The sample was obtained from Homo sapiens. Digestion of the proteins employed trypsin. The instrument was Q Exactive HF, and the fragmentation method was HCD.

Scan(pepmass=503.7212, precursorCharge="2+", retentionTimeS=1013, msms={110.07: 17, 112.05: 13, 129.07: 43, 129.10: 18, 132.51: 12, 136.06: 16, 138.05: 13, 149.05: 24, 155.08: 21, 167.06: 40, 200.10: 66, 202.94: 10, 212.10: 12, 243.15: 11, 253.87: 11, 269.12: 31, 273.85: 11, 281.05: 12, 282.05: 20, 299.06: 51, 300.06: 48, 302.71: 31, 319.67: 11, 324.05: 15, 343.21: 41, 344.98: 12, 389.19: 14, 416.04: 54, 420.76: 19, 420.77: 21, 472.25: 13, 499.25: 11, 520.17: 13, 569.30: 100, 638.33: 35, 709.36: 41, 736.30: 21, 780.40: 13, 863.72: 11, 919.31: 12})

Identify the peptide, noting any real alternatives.
GAAAS[Phospho]PEPAR (99%)

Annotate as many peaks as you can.
y5+ at 569.30, b3+ at 200.10, b2+ at 129.07, y7-H3PO4+ at 709.36, y3+ at 343.21, y6-H3PO4+ at 638.33, y6+ at 736.30, y4+ at 472.25, y8-H3PO4+ at 780.40, y6-H3PO4++ at 319.67

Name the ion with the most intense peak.
m/z 569.30 is y5+: the last 5 residues (PEPAR), charge 1+.